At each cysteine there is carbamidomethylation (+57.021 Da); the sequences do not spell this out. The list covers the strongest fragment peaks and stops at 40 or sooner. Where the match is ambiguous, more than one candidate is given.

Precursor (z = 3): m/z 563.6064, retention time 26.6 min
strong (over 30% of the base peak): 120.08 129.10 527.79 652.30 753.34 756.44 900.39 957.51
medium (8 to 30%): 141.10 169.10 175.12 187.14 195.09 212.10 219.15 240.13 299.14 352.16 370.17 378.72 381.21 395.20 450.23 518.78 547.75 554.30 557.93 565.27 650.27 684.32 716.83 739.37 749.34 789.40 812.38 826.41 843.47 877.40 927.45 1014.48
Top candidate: (pyro)-QKQNLGHFTSDTSSR
P(correct): 0.99
Modified residues: cyclisation to pyroglutamate on the N-terminus; Molecular formula: C70H109N23O26; Calculated monoisotopic mass: 1687.7914 Da; Matched intensity: 26%; Backbone bonds with an ion: 6 of 14; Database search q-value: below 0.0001; Order not shown by the fragments: Q1-K2, Q3-L5, G6-H7, T9-D11, T12-S14
Annotation: 120.08 -> immonium F | 175.12 -> y1 | 240.13 -> b2 | 395.20 -> b7^2 | 450.23 -> y4 | 547.75 -> y10^2 | 557.93 -> prec-NH3^3 | 716.83 -> y13-NH3^2 | 749.34 -> b14-NH3^2 | 753.34 -> y7 | 789.40 -> b7

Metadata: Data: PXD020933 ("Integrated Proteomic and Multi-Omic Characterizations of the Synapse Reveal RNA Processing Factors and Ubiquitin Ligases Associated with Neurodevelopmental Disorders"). Species listed for the study: Homo sapiens and Mus musculus. The peptides come from proteins digested with trypsin. Setup: Q Exactive, HCD.